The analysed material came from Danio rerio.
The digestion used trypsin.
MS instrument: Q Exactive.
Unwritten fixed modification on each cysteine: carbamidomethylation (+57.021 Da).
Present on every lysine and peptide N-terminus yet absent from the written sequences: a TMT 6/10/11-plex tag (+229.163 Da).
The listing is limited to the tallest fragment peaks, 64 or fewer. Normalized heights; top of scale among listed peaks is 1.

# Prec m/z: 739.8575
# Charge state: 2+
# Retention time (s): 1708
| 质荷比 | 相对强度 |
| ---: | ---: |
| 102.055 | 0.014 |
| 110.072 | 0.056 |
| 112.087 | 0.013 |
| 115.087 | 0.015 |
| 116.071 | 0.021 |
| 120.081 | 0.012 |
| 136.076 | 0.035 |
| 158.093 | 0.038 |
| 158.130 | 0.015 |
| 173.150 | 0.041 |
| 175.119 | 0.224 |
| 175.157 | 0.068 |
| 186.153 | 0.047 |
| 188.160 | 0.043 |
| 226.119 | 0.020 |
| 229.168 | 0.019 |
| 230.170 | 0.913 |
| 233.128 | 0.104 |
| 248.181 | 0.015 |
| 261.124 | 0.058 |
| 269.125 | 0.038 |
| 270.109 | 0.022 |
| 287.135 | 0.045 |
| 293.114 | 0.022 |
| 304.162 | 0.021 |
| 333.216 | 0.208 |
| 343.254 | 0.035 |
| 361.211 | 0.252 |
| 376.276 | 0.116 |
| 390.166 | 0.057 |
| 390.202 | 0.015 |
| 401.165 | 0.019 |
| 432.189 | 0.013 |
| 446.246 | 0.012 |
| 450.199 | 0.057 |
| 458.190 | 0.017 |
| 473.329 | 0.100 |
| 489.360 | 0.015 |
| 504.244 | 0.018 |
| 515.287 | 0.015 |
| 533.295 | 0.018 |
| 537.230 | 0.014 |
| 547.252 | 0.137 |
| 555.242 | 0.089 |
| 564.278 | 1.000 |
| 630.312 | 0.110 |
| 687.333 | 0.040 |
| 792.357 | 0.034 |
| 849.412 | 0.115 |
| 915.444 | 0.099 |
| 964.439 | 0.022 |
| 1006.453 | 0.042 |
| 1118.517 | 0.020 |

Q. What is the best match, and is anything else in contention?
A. MPGN[Deamidated]GLDPYER
Match confidence: 0.99

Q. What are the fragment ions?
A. 102.055 [imm E] | 112.087 [imm R-NH3] | 136.076 [imm Y] | 158.093 [y1-NH3] | 175.119 [y1] | 230.170 [whole tag] | 233.128 [PY-CO internal] | 261.124 [PY internal] | 270.109 [PGN[Deamidated] internal] | 287.135 [y2-NH3] | 293.114 [YE internal] | 304.162 [y2] | 333.216 [a1] | 361.211 [b1] | 390.166 [PYE internal] | 401.165 [N[Deamidated]GLD internal] | 450.199 [y3-NH3] | 515.287 [b3] | 547.252 [y4-NH3] | 555.242 [PGN[Deamidated]GLD internal] | 564.278 [y4] | 630.312 [b4] | 687.333 [b5] | 849.412 [y7] | 915.444 [b7] | 964.439 [y8] | 1118.517 [y10]

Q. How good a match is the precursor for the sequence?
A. Calculated m/z: 739.8610; error: -4.7 ppm.

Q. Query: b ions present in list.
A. b1, b3, b4, b5 and b7.